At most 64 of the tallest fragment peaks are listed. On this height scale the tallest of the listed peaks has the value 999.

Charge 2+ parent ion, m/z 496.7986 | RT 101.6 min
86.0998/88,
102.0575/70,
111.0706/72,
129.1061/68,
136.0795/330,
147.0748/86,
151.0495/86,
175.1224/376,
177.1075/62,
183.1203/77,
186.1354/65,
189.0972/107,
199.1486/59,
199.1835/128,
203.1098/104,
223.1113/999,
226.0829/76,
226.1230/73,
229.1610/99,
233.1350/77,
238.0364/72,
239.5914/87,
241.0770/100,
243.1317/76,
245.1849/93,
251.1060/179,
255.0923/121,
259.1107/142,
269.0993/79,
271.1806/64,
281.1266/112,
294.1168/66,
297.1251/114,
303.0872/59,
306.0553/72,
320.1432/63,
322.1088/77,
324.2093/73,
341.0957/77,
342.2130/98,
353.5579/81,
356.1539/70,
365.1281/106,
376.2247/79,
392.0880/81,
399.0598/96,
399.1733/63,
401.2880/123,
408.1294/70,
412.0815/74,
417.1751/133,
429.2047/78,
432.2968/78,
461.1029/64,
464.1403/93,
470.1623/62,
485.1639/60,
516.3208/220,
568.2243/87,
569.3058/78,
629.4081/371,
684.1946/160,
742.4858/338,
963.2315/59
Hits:
1. SYLLDLLR: 99%
Modifications: none
Chemical formula: C46H77N11O13
Calculated mass: 991.5702 Da
Matched intensity: 42%
Cleavages seen: 5 of 7
Neutral mass: 991.583 Da
Stretches of unproven order: S1-Y2
Fragment ions: 175.1224 y1, 401.2880 y3, 516.3208 y4, 629.4081 y5, 742.4858 y6, 251.1060 b2, 271.1806 y2-NH3, 223.1113 a2, 342.2130 internal-LLD, 86.0998 immonium L/I, 136.0795 immonium Y

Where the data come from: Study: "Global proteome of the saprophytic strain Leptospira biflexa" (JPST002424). Conditions of this sample: organism: Leptospira biflexa; strain: serovar Patoc strain Patoc 1 (Paris); fraction: gel section 11. Protein digestion was performed with trypsin. The instrument in this experiment was Q Exactive.